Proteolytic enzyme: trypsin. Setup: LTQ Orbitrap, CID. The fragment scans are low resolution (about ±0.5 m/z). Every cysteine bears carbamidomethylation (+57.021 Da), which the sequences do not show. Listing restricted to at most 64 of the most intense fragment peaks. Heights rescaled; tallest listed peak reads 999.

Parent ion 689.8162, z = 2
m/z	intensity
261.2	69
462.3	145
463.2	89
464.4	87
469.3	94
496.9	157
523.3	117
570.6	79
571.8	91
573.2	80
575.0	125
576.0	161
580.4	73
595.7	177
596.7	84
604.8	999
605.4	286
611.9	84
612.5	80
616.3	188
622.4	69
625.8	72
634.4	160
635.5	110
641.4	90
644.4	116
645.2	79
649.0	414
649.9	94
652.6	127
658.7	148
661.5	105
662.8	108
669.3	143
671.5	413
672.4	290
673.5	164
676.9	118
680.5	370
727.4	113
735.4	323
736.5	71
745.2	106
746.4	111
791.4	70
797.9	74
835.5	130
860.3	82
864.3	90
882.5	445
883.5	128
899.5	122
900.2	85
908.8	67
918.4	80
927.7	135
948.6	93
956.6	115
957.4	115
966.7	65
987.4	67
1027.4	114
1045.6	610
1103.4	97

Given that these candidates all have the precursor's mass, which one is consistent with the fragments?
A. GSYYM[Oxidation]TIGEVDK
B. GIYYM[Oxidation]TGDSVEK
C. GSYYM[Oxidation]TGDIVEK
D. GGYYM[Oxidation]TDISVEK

B, peptide GIYYM[Oxidation]TGDSVEK.

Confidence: confident, 99%
What each peak is: 462.3 is y4 | 469.3 is a4 | 523.3 is y9++ | 604.8 is y10++ | 616.3 is a5 | 634.4 is y6 | 644.4 is b5 | 661.5 is y11++ | 680.5 is prec-H2O++ | 727.4 is b6-H2O | 735.4 is y7 | 736.5 is y7 iso1 | 745.2 is b6 | 882.5 is y8 | 883.5 is y8 iso1 | 899.5 is b8-H2O | 987.4 is b9-NH3 | 1045.6 is y9 | 1103.4 is b10